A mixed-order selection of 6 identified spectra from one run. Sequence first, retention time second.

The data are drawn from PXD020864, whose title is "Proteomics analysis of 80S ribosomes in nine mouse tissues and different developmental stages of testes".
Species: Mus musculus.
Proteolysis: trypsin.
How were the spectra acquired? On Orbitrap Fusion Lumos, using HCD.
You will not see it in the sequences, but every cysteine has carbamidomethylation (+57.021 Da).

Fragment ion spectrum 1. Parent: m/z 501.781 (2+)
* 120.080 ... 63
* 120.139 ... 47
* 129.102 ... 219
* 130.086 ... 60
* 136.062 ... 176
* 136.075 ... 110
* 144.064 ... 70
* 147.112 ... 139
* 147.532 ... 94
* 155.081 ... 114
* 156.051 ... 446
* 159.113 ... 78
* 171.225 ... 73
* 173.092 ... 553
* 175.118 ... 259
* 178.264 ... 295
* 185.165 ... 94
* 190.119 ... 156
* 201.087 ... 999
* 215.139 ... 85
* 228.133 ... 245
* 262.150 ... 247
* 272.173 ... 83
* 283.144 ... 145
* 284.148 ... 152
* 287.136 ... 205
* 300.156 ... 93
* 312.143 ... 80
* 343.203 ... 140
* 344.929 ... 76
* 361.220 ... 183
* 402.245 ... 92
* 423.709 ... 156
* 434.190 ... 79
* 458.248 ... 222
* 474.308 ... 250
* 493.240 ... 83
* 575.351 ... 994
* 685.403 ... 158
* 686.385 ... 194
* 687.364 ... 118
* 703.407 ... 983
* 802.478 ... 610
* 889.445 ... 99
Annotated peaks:
  175.118 y1
  262.150 y2
  361.220 y3
  474.308 y4
  575.351 y5
  703.407 y6
  802.478 y7
  201.087 b2
  300.156 b3
  343.203 y3-H2O
  685.403 y6-H2O
  686.385 y6-NH3
  173.092 a2
  215.139 internal TL
  228.133 internal VQ
Best hit: AEVQTLVSR - 99%
Eluted at 28.5 min

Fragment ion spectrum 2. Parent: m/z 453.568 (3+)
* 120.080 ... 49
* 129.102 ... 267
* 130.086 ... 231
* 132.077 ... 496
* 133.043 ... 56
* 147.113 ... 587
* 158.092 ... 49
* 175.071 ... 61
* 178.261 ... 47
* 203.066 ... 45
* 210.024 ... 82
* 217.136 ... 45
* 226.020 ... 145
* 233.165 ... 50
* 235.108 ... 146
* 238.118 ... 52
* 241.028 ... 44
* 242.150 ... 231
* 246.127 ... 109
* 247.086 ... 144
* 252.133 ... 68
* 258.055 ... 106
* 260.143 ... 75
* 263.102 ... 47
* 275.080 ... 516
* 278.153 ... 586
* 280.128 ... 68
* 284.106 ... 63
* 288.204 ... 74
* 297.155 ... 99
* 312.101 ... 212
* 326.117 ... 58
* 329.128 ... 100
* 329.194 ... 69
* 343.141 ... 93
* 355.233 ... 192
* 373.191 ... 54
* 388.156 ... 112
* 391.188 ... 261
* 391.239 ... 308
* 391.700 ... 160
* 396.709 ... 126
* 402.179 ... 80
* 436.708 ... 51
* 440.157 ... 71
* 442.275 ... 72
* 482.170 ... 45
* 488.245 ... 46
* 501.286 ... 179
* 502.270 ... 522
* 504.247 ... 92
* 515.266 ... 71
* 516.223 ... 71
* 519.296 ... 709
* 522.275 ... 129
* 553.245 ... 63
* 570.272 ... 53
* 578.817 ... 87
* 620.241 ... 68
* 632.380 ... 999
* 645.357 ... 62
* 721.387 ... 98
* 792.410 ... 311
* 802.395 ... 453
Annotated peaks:
  147.113 y1
  278.153 y2
  504.247 y4
  522.275 y8^2
  578.817 y9^2
  203.066 b2
  129.102 y1-H2O
  130.086 y1-NH3
  260.143 y2-H2O
  175.071 a2
  120.080 Imm-F
Best hit: DSLFVRHPEMK - 99%
Likely interfering peptide: NCIQLMK, charge 2, m/z 453.73; its peaks: b2 275.080, y3 391.239, b4 516.223, y4 519.296, y5 632.380, y6 792.410
Eluted at 30.0 min

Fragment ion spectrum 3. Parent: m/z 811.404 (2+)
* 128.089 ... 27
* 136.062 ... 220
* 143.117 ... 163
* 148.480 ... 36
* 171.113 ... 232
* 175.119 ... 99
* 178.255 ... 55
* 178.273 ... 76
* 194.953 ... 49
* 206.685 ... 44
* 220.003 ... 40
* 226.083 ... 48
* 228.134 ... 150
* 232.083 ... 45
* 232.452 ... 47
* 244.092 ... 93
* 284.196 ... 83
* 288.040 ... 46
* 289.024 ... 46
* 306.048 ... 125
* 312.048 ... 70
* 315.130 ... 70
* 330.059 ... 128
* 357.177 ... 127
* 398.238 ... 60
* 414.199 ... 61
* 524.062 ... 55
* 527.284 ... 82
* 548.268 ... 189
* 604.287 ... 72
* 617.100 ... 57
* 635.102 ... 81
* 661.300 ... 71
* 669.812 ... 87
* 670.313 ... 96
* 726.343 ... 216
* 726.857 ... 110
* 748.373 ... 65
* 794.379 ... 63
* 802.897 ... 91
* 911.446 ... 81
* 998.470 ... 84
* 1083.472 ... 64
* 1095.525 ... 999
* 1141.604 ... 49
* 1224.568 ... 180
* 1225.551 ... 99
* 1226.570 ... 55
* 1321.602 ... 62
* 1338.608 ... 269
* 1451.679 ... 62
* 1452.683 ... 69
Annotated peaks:
  175.119 y1
  748.373 y6
  911.446 y7
  998.470 y8
  1095.525 y9
  548.268 y9^2
  1224.568 y10
  1338.608 y11
  669.812 y11^2
  1451.679 y12
  726.343 y12^2
  171.113 b2
  284.196 b3
  398.238 b4
  527.284 b5
  1321.602 y11-NH3
  661.300 y11-NH3^2
  143.117 a2
  802.897 p-NH3^2
  226.083 internal NE-H2O
  228.134 internal IN
  244.092 internal NE
  315.130 internal ENA
  357.177 internal INE
  670.313 y11^2 13C
  1452.683 y12 13C
Best hit: AVINEPSYKENAMR - 99%
Eluted at 31.5 min

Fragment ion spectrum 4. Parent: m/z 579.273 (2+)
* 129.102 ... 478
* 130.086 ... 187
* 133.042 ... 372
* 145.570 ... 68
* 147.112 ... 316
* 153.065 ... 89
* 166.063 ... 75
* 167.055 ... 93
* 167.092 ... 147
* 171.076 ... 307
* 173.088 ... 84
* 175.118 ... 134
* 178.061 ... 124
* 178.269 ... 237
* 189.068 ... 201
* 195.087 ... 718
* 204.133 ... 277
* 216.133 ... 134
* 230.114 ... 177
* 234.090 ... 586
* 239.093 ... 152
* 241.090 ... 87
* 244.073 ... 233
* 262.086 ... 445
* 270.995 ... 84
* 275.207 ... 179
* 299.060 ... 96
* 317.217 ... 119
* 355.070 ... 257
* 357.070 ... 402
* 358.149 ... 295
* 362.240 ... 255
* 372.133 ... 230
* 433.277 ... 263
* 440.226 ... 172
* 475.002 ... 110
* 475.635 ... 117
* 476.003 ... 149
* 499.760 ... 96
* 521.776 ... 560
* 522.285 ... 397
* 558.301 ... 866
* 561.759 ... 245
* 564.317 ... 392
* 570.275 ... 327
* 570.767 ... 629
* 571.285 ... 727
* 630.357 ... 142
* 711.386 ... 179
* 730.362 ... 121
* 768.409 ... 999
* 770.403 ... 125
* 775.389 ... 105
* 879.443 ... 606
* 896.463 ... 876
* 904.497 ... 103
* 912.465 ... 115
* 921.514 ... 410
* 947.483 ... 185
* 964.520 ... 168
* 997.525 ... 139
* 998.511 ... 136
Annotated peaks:
  147.112 y1
  275.207 y2
  362.240 y3
  433.277 y4
  564.317 y5
  711.386 y6
  768.409 y7
  896.463 y8
  997.525 y9
  262.086 b2
  129.102 y1-H2O
  130.086 y1-NH3
  879.443 y8-NH3
  440.226 y8-NH3^2
  244.073 b2-H2O
  372.133 b3-H2O
  133.042 a1
  234.090 a2
  570.275 p-H2O^2
  570.767 p-NH3^2
  216.133 internal SK
  230.114 internal TQ
Best hit: CTQGFMASKK - 99%
Eluted at 10.0 min

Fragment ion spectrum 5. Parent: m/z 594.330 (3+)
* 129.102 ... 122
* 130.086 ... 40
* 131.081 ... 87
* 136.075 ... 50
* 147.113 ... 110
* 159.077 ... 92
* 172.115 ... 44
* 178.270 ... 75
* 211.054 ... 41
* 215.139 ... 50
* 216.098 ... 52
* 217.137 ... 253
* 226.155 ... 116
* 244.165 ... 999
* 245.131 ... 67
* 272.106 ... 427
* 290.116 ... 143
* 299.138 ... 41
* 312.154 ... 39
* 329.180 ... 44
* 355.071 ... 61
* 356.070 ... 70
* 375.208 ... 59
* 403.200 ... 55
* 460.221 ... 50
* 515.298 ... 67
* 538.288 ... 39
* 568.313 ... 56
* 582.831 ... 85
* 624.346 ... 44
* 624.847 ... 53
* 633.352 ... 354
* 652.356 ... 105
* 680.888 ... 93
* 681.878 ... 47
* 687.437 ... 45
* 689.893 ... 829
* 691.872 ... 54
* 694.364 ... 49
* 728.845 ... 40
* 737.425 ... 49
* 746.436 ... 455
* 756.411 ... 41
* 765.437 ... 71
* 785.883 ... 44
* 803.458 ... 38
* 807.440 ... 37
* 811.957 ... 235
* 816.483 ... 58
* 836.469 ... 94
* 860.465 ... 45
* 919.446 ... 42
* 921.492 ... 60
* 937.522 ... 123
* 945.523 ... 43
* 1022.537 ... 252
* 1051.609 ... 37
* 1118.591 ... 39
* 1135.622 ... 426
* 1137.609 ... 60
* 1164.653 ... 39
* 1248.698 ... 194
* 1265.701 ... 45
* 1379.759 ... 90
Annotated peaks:
  147.113 y1
  244.165 y2
  515.298 y4
  652.356 y5
  765.437 y6
  836.469 y7
  937.522 y8
  1164.653 y10
  582.831 y10^2
  1265.701 y11
  633.352 y11^2
  689.893 y12^2
  746.436 y13^2
  811.957 y14^2
  159.077 b2
  290.116 b3
  403.200 b4
  945.523 b9
  129.102 y1-H2O
  130.086 y1-NH3
  226.155 y2-H2O
  624.346 y11-H2O^2
  680.888 y12-H2O^2
  737.425 y13-H2O^2
  272.106 b3-H2O
  624.847 b12-H2O^2
  131.081 a2
  375.208 a4
  215.139 internal LT
  216.098 internal TN
  217.137 internal MI-CO
  245.131 internal MI
  329.180 internal LTN
Best hit: GTMILTNLTALHRDPK - 99%
Eluted at 50.3 min

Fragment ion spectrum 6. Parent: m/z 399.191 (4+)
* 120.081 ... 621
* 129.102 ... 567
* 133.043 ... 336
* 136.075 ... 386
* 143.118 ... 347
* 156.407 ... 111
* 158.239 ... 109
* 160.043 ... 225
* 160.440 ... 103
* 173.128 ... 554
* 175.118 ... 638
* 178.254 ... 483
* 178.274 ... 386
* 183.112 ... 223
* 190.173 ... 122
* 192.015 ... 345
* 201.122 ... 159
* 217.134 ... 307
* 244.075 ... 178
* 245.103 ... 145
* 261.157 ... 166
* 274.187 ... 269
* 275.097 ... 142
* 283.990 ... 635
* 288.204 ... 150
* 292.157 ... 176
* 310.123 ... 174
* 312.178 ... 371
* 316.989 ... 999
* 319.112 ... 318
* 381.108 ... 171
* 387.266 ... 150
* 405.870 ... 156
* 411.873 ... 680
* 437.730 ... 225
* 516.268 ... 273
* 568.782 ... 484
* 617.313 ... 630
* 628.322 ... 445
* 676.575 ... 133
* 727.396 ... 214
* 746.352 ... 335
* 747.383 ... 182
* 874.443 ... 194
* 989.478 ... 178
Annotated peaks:
  175.118 y1
  312.178 y2
  516.268 y4
  617.313 y5
  746.352 y6
  874.443 y7
  437.730 y7^2
  292.157 y7^3
  989.478 y8
  568.782 y9^2
  411.873 y10^3
  244.075 b2-H2O
  133.043 a1
  120.081 Imm-F
Best hit: CTVPFDKETGFHR - 99%
Eluted at 33.2 min